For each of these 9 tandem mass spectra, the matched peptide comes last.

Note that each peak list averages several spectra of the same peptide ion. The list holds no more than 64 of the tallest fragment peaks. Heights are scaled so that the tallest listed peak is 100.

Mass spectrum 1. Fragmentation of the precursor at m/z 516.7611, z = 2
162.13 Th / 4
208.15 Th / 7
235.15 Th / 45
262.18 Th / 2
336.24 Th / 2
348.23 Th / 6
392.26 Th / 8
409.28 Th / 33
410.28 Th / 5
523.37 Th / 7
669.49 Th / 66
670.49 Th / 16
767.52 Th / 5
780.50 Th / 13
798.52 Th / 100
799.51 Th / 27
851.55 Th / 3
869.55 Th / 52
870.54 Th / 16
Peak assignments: y3 +SFR (409.28), y5 +FL (669.49), y6 +E (798.52), y7 +A (869.55), b2 +YA (235.15), y3-NH3 (392.26), y6-H2O (780.50), y7-H2O (851.55), a3 (336.24), y3 isotope (410.28), y5 isotope (670.49), y6 isotope (799.51), y7 isotope (870.54)
Putative IDs:
1. YAEFLSFR [confident, 99%]

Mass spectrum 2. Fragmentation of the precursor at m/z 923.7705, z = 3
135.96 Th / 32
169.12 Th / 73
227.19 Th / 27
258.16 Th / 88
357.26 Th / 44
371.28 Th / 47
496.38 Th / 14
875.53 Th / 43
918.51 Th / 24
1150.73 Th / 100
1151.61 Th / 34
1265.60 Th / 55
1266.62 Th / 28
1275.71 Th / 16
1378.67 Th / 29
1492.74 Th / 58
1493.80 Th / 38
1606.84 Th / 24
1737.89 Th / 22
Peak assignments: y7 (875.53), y10 +DC[Carbamidomethyl]D (1265.60), y11 +L (1378.67), y12 +N (1492.74), y19²⁺ (1150.73), b3 +VSA (258.16), b4 +V (357.26), b2-H2O (169.12), imm Y (135.96), y10 isotope (1266.62), y12 isotope (1493.80)
Putative IDs:
1. VSAVLTNGQYMLNLDC[Carbamidomethyl]DHYINNSK [fairly confident, 90%]

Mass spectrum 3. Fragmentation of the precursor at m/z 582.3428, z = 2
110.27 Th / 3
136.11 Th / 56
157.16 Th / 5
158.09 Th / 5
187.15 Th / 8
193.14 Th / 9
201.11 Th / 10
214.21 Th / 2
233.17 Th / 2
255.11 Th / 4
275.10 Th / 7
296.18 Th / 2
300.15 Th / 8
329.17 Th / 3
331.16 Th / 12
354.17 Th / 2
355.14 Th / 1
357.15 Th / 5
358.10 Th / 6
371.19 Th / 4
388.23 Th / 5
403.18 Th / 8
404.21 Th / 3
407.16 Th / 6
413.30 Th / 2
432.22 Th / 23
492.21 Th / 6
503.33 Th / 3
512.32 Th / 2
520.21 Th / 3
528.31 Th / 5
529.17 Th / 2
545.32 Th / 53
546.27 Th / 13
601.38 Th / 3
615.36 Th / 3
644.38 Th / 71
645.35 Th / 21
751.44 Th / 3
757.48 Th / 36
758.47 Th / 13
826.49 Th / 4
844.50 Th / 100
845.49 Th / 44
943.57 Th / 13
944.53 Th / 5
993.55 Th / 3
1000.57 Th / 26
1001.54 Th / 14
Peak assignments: y3 +GVR (331.16), y4 +T (432.22), y5 +L (545.32), y6 +V (644.38), y7 +L (757.48), y8 +S (844.50), y9 +V (943.57), y10 +G (1000.57), b4 (407.16), b5 +L (520.21), y1-H2O (157.16), y5-NH3 (528.31), y8-H2O (826.49), b6-H2O (601.38), a2 (193.14), y5-NH3 isotope (529.17), y5 isotope (546.27), y6 isotope (645.35), y7 isotope (758.47), y8 isotope (845.49), y9 isotope (944.53), y10 isotope (1001.54)
Putative IDs:
1. YGVSLVLTGVR [confident, 99%]

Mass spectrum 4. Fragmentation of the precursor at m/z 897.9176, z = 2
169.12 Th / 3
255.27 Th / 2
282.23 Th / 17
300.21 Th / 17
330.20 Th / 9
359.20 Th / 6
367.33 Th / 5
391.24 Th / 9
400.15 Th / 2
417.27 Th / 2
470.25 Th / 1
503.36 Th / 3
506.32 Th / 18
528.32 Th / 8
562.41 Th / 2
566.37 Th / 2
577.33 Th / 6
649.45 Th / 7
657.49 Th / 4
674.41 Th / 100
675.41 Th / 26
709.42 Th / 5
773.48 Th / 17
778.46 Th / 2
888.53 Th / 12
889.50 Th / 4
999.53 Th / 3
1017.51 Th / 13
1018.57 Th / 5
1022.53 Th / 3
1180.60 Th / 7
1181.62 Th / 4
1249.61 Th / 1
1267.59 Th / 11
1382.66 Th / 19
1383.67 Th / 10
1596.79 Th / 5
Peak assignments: y3 +DEK (391.24), y4 +N[Deamidated] (506.32), y5 +A (577.33), y6 +P (674.41), y7 +V (773.48), y8 +D (888.53), y9 +E (1017.51), y10 +Y (1180.60), y11 +S (1267.59), y12 +D (1382.66), y14 +TI (1596.79), b3 +VVT (300.21), b5 +ID (528.32), b7 +SY (778.46), b9 +ED (1022.53), y6-NH3 (657.49), y9-H2O (999.53), y11-H2O (1249.61), b3-H2O (282.23), y6 isotope (675.41), y9 isotope (1018.57), y10 isotope (1181.62), y12 isotope (1383.67)
Putative IDs:
1. VVTIDSYEDVPAN[Deamidated]DEK [confident, 99%]

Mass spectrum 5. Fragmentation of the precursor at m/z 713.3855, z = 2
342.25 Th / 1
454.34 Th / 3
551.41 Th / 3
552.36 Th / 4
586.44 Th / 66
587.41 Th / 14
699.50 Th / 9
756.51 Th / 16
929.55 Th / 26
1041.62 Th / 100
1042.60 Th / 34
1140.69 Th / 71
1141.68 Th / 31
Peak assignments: y4 (586.44), y5 +L (699.50), y6 +G (756.51), y9 +LDG (1041.62), y10 +V (1140.69), y4 isotope (587.41), y9 isotope (1042.60), y10 isotope (1141.68)
Putative IDs:
1. VWVLDGGLPQWR [fairly confident, 90%]

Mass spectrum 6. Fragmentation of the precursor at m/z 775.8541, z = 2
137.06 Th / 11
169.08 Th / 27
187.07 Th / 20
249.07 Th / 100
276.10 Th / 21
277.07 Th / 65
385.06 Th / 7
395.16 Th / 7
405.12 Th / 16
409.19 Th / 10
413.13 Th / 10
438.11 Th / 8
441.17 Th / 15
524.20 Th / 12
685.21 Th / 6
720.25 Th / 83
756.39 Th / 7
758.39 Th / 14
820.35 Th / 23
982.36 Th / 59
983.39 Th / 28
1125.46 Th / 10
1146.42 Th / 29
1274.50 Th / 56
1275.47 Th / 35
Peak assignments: y2 +TR (276.10), y3 +E (405.12), y6 +GEE (720.25), y8 +YV (982.36), y10 +EY (1274.50), b2 +YL (277.07), b9 (1146.42), y11-H2O²⁺ (685.21), a2 (249.07), y8 isotope (983.39)
Putative IDs:
1. YLEYYVGEEETR [fairly confident, 90%]

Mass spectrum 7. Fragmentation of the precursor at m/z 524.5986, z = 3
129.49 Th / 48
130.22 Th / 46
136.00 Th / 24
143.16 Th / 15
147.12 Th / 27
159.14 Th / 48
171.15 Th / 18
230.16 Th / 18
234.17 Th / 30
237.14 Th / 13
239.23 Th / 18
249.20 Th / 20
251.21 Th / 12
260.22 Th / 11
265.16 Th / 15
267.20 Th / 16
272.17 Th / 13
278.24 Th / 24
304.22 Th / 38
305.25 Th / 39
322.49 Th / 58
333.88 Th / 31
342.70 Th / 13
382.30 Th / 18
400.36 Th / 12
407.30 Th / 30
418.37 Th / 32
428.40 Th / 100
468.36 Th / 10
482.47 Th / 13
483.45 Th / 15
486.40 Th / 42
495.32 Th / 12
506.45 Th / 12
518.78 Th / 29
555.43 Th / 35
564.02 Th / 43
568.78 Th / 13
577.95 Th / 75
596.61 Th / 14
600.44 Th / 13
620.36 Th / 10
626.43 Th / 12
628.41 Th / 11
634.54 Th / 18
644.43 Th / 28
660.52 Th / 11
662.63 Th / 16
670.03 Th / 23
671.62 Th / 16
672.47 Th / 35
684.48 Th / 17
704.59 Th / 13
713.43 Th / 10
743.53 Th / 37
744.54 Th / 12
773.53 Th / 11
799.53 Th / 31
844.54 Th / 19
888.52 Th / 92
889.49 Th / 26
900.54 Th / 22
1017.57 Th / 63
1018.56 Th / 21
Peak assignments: y1 +K (147.12), y2 +S (234.17), y3 +A (305.25), y4 +I (418.37), y5 +H (555.43), y5²⁺ (278.24), y6 +E (684.48), y6²⁺ (342.70), y7 +D (799.53), y8 +T (900.54), b4 (486.40), b5 +W (672.47), b6 +T (773.53), b7 +D (888.52), b8 +E (1017.57), b9²⁺ +H (577.95), b10²⁺ +I (634.54), b11²⁺ +A (670.03), b12²⁺ +S (713.43), y1-NH3 (130.22), b2-NH3 (239.23), b4-H2O (468.36), b12-H2O²⁺ (704.59), a5 (644.43), y7²⁺ or y4-H2O (400.36), precursor-H2O³⁺ (518.78), imm W (159.14), b7 isotope (889.49), b8 isotope (1018.56)
Putative IDs:
1. VRETWTDEHIASK [confident, 99%]

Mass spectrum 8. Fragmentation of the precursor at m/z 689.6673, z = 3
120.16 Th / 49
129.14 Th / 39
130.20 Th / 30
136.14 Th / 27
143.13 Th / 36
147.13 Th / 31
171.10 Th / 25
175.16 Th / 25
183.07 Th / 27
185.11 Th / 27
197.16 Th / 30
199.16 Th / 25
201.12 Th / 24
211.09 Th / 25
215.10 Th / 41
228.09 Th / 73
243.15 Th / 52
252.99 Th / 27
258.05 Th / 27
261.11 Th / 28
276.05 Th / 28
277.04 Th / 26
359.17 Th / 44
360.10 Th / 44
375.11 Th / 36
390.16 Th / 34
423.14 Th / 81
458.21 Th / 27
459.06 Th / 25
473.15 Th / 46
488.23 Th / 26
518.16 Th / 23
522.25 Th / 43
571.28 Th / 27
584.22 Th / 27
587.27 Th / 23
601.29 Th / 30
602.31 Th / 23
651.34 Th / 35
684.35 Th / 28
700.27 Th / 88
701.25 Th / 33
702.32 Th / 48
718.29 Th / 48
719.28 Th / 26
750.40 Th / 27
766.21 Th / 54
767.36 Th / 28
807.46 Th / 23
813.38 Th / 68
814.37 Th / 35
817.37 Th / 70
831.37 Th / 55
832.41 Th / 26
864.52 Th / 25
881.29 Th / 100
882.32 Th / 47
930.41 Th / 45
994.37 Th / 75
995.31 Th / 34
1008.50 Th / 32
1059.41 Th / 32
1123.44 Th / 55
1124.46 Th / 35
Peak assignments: y1 +K (147.13), y2 +E (276.05), y3 +M[Oxidation] (423.14), y4 +V (522.25), y6 +DE (766.21), y7 +D (881.29), y8 +L (994.37), y9 +E (1123.44), b2 +VQ (228.09), b3 +M[Oxidation] (375.11), b4 +L (488.23), b6 +ET (718.29), b7 +I (831.37), b8²⁺ +I (473.15), y2-H2O (258.05), b2-NH3 (211.09), b7-H2O (813.38), y5 or b11²⁺ (651.34), b6-H2O or b12-H2O²⁺ (700.27), b6 isotope (719.28), y6 isotope (767.36), b7-H2O isotope (814.37), b7 isotope (832.41), y7 isotope (882.32), y8 isotope (995.31), y9 isotope (1124.46)
Putative IDs:
1. VQM[Oxidation]LETIIELDDEVM[Oxidation]EK [confident, 99%]

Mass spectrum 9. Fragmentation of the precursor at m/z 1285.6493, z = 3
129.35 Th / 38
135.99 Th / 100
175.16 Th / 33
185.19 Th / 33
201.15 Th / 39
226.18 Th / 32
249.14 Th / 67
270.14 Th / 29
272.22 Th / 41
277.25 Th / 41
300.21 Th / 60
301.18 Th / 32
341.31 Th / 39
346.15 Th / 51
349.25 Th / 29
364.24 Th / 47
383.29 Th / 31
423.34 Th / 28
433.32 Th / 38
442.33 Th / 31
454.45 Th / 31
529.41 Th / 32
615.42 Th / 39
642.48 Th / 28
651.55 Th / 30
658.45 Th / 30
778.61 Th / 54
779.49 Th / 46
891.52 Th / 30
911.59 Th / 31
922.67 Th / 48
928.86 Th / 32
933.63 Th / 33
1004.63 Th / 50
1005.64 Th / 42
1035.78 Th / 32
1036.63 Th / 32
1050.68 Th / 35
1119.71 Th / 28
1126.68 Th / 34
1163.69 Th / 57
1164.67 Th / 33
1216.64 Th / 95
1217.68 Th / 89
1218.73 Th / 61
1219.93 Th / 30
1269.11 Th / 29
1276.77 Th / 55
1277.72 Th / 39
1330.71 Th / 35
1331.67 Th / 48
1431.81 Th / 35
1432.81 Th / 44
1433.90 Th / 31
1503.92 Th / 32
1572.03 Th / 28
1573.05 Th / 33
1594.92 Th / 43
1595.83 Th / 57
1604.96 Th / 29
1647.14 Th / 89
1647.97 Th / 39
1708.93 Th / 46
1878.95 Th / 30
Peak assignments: y1 +R (175.16), y3 +SS (349.25), y5 +HE (615.42), y6 +Y (778.61), y7 +L (891.52), y8 +L (1004.63), y9 +D (1119.71), y10 +P (1216.64), y11 +N (1330.71), y12 +T (1431.81), y13 +Y (1594.92), y25²⁺ (1432.81), b2 +YL (277.25), b3 +S (364.24), a2 (249.14), imm Y (135.99), y10 isotope (1217.68)
Putative IDs:
1. YLSLSPQDSTETTITNLLGILYTNPDLLYHESSR [fairly confident, 90%]

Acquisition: Organism: Zea mays. Fragmentation mode: HCD. Fragment tolerance: 0.5 m/z.